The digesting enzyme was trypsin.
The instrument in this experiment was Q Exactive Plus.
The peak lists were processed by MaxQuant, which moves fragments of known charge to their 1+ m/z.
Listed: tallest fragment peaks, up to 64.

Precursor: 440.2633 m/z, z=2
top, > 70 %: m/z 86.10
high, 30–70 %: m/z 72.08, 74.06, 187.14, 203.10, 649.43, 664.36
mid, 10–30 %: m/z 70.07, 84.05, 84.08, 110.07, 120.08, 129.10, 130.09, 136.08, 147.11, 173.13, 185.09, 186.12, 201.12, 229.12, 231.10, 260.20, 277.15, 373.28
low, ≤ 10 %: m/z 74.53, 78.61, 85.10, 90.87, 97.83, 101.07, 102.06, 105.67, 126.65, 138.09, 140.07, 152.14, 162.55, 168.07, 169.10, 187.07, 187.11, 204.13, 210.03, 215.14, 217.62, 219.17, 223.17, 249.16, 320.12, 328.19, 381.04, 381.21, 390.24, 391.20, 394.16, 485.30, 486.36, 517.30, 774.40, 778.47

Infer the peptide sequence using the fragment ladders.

The precursor sits at m/z 440.2633 with charge 2+, so the neutral mass is 878.512 Da.

The y ions, taken from the C-terminus, build up from water plus a proton (19.018):
y1 147.11: +128.09 = K
y2 260.20: +113.09 = L/I
y3 373.28: +113.08 = L/I
y4 486.36: +113.08 = L/I
y5 649.43: +163.07 = Y
y6 778.47: +129.04 = E
What remains between the final y ion and the whole peptide (MH+)? 101.05 = T

b ions read from the N-terminal end; the starting point is a proton (1.007):
b2 231.10: +230.09 = possibly E + T, or M + V (order not shown)
b3 394.16: +163.06 = Y

Match: TEYLLLK, calculated mass 878.511 Da. The masses do not tell L from I, so that choice is not read from the ladders.

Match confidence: very high, 99%
Annotation: [(86.10, "imm(L/I)"), (74.06, "a(1)+"), (203.10, "a(2)+"), (649.43, "y(5)+"), (129.10, "y(1)-H2O+"), (136.08, "imm(Y)"), (147.11, "y(1)+"), (231.10, "b(2)+"), (260.20, "y(2)+"), (84.08, "imm(K-NH3)"), (277.15, "YL internal"), (373.28, "y(3)+"), (84.05, "imm(E-H2O)"), (130.09, "y(1)-NH3+"), (778.47, "y(6)+"), (249.16, "YL-CO internal"), (390.24, "YLL internal"), (486.36, "y(4)+"), (102.06, "imm(E)"), (394.16, "b(3)+")]